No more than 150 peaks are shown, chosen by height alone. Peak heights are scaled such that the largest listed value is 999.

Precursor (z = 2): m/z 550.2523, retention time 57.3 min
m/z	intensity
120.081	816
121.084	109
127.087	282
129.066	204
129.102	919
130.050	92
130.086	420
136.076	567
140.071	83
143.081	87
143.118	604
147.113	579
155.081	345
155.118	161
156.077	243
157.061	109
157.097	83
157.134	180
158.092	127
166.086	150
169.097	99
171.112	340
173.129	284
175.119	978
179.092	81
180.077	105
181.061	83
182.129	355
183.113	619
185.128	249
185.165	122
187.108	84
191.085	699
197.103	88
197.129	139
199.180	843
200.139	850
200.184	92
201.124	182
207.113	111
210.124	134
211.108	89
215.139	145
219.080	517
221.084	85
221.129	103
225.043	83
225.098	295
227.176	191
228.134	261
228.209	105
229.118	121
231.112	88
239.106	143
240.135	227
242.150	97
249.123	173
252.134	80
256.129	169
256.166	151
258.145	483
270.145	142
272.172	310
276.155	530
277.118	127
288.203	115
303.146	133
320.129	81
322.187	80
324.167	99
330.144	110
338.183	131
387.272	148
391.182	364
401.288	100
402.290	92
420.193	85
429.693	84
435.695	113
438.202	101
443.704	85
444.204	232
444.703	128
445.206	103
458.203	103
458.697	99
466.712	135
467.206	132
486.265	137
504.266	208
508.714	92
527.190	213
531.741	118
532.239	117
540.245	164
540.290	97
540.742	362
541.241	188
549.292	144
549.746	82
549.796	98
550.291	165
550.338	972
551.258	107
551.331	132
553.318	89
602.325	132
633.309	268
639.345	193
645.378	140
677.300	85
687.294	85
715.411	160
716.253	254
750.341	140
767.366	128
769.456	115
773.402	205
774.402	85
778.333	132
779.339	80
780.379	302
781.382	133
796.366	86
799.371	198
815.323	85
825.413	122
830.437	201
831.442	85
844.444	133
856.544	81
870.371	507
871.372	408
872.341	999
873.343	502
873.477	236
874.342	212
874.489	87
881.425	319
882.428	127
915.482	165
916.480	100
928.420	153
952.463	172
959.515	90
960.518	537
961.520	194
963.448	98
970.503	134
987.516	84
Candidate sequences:
1. M[+15.9949]ATFEIDEK | firm
Mods: oxidation on M1; Precursor mass error: -0.3 ppm; Matched intensity: 24%; Protein's organism: Homo sapiens; Measured neutral mass: 1098.490 Da
Fragment matches:
| m/z | ion |
|---|---|
| 147.11 | y1 |
| 276.16 | y2 |
| 391.18 | y3 |
| 504.27 | y4 |
| 633.31 | y5 |
| 780.38 | y6 |
| 881.43 | y7 |
| 952.46 | y8 |
| 219.08 | b2 |
| 320.13 | b3 |
| 129.10 | y1-18 |
| 130.09 | y1-17 |
| 258.15 | y2-18 |
| 155.08 | b2-64 |
| 256.13 | b3-64 |
| 532.24 | b5-64 |
| 191.09 | a2 |
| 120.08 | Imm-F |
| 121.08 | Imm-F isotope |
| 781.38 | y6 isotope |
| 882.43 | y7 isotope |

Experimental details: This one is from Homo sapiens. Sample details: strain: MOLM-14; material: cells; genotype: NRAS G12C; extract: multiplexed kinase inhibitor bead enrichment. Proteolysis was carried out with trypsin. Fragmentation: HCD; instrument: Q Exactive HF.